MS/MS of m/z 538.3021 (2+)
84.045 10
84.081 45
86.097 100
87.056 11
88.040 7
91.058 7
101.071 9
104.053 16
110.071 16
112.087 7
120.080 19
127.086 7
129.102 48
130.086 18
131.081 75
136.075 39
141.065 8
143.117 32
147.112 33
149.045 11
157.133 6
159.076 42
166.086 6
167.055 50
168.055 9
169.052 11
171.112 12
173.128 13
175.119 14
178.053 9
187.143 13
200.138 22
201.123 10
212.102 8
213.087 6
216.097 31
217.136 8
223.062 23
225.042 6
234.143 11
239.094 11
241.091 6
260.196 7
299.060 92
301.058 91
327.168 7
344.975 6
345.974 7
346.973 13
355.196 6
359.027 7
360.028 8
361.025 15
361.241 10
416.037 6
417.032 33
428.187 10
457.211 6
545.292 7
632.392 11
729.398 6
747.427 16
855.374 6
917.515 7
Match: SAGLDATVTIK, probability 0.99
Precursor mass error: -2.3 ppm
Intensity explained: 38%
Bond coverage: 7 of 10
From protein: IPT/TIG domain-containing protein (NITMOv2_2480, A0A0K2GD69)
Protein positions: 412-422
Organism: Nitrospira moscoviensis
Measured neutral mass: 1074.590 Da
Fragment annotation: imm. K-NH3 (84.081); imm. L/I (86.097); imm. D (88.040); y1-H2O (129.102); y1-NH3 (130.086); a2 (131.081); b2-H2O (141.065); y1 (147.112); b2 (159.076); b3 (216.097); y2 (260.196); y3 (361.241); y6 (632.392); y7 (747.427); y9 (917.515)

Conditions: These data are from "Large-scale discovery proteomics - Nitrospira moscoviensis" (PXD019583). Sample from Nitrospira moscoviensis. Sample conditions: run type: fraction series; strain: M-1; genome: NZ_CP011801.1; material: cells; medium: NOB mineral salts medium with nitrite; setting: membrane bioreactor, steady state; extract: soluble protein fraction, high pH reversed-phase fractionated; fraction: high pH fraction 3. The peptides come from proteins digested with trypsin. Instrument = Q Exactive.